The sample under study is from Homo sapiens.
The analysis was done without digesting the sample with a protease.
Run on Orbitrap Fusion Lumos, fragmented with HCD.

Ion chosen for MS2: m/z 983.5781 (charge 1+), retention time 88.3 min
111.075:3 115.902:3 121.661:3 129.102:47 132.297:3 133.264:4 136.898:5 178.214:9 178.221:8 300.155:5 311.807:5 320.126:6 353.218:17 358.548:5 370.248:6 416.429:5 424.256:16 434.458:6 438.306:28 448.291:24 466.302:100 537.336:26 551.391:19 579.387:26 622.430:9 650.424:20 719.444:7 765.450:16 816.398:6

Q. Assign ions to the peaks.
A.
internal LAD 300.155
b3 353.218
a4 438.306
b4-H2O 448.291
b4 466.302
a5 551.391
b5 579.387
a6 622.430
b6 650.424
b7 765.450

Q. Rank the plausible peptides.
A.
  (-17.03)-QLKILADSI (near certain, 98%)

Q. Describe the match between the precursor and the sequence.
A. Theory gives m/z 983.5772; the error is then +0.9 ppm.